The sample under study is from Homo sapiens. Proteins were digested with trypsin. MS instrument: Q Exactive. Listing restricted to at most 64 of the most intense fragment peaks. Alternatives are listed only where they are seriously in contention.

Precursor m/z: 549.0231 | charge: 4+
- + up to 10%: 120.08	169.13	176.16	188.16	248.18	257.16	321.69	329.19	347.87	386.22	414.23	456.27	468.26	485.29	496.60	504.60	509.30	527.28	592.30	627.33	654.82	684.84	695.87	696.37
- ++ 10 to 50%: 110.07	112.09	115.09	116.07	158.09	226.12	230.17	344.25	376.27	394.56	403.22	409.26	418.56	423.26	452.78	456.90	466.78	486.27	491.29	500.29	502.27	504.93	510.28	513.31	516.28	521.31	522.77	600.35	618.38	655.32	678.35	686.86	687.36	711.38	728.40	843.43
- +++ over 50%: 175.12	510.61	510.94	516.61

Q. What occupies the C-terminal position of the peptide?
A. Arginine [R].

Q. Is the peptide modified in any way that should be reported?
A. Yes, specifically a TMT 6/10/11-plex tag on the N-terminus, a TMT 6/10/11-plex tag on K1 and phosphorylation on S6.

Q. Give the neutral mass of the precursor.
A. By the relation M = (m/z − 1.00728) × 4, M is 2192.063 Da.

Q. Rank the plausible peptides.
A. [+229.1629]-K[+229.1629]EESHS[+79.9663]NDQSPQIR 90%; or [+229.1629]-K[+229.1629]EES[+79.9663]HSNDQSPQIR 10%
Too few site-determining ions to place the modification firmly.

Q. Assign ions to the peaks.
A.
y1 175.12
y4 513.31
y4²⁺ 257.16
y5 600.35
y6 728.40
y7 843.43
b3²⁺ 423.26
b4²⁺ 466.78
y1-NH3 158.09
y6-NH3 711.38
Imm-H 110.07
Imm-R-NH3 112.09
cleaved tag 230.17

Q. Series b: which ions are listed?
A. b3 and b4.